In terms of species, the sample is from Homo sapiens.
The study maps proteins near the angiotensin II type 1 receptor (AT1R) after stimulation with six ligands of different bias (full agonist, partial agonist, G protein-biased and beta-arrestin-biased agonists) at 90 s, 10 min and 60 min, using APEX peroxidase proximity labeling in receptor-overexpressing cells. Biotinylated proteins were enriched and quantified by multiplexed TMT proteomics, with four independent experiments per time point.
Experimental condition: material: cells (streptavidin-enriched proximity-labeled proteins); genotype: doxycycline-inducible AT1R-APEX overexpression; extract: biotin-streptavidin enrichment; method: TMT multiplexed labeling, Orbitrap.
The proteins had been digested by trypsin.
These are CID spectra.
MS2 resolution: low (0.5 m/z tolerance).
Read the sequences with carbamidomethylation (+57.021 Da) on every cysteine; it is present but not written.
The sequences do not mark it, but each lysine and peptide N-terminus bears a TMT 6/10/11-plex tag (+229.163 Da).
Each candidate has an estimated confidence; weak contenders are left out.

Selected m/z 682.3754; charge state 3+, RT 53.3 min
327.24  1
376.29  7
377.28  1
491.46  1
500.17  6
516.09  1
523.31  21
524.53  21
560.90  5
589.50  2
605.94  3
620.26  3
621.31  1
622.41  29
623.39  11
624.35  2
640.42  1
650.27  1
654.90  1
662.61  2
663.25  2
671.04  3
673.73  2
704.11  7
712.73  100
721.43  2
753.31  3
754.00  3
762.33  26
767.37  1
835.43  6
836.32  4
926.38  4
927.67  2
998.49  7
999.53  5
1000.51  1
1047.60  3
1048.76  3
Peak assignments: y1 = 376.29; y2 = 523.31; y3 = 622.41; y7 = 1047.60; y7(2+) = 524.53; b4 = 620.26; b7 = 998.49; b11(2+) = 712.73; b12(2+) = 762.33; y1 iso1 = 377.28; b4 iso1 = 621.31; y3 iso1 = 623.39; b7 iso1 = 999.53
First choice: AVGYTNYPDNVVFK (0.99)
Mods: only the fixed ones | Matched intensity: 78% | Protein: Pyruvate carboxylase, mitochondrial (PC, P11498) | Species: Homo sapiens | Neutral mass: 2044.104 Da